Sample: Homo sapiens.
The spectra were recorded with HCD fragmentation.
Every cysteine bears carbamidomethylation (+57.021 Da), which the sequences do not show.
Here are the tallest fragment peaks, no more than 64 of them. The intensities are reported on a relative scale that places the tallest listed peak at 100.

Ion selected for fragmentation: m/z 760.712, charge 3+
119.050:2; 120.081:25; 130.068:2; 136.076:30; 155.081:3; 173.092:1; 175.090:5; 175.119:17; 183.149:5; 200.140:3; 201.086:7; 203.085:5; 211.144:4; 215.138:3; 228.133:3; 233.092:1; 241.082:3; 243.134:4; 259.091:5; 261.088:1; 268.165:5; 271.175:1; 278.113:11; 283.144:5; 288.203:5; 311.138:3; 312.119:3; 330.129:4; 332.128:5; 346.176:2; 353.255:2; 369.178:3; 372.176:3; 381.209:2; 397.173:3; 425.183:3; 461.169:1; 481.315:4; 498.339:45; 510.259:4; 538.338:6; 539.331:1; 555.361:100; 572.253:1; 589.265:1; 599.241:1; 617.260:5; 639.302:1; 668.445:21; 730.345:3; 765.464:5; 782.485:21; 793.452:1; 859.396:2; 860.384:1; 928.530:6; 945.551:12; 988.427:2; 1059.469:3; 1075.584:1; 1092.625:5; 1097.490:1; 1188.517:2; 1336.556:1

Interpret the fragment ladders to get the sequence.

Precursor record: m/z 760.712 | charge 3+ | neutral mass 2279.114 Da.

y series read C-terminus first; origin at water plus a proton (19.018):
y1 175.119: +156.101 = R
y2 288.203: +113.084 = L/I
y4 498.339: +210.136 = a gap that could be L/I + P
y5 555.361: +57.022 = G
y6 668.445: +113.084 = L/I
y7 782.485: +114.040 = N
y8 945.551: +163.066 = Y
y9 1092.625: +147.074 = F
Last y -> MH+ (whole peptide): 1187.50 = an open gap

b ladder (N-terminus first), start = proton (1.007):
b2 203.085: +202.078 = a gap that could be A + M, or D + S, or T + T
b3 332.128: +129.043 = E
b4 461.169: +129.041 = E
b 617.260: +156.091 = a gap that could be R, or G + V
b 730.345: +113.085 = L/I
b 988.427: +258.082 = tentatively E + E
b 1059.469: +71.042 = A
b 1188.517: +129.048 = E

The steps fix <202.078>EE<156.091>L<258.082>AEFYNLG<210.136>LR, where a mass stands for residues that they leave open. L stands for leucine or isoleucine, which have the same mass.

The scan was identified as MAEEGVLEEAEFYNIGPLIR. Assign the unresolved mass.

202.078 = MA (calculated 202.078)
156.091 = GV (calculated 156.090)
258.082 = EE (calculated 258.085)
210.136 = PL (calculated 210.137)
Its calculated mass is 2279.114 Da, and the precursor gives 2279.114.

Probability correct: 99%
Peak annotations:
- immonium F, 120.081
- immonium Y, 136.076
- internal GP, 155.081
- internal AE-CO, 173.092
- a2, 175.090
- y1, 175.119
- internal PL-CO, 183.149
- internal NI-CO, 200.140
- internal AE, 201.086
- b2, 203.085
- internal PL, 211.144
- internal LE-CO, 215.138
- internal NI, 228.133
- internal EE-H2O, 241.082
- internal LE, 243.134
- internal EE, 259.091
- internal IGP, 268.165
- y2-NH3, 271.175
- internal YN, 278.113
- internal FY-CO, 283.144
- y2, 288.203
- internal FY, 311.138
- internal AEE-H2O, 312.119
- internal AEE, 330.129
- b3, 332.128
- internal LEE, 372.176
- internal FYN, 425.183
- b4, 461.169
- y4-NH3, 481.315
- y4, 498.339
- y5-NH3, 538.338
- y5, 555.361
- a6, 589.265
- b6, 617.260
- y6, 668.445
- b7, 730.345
- y7-NH3, 765.464
- y7, 782.485
- y8-NH3, 928.530
- y8, 945.551
- b9, 988.427
- b10, 1059.469
- y9-NH3, 1075.584
- y9, 1092.625
- b11, 1188.517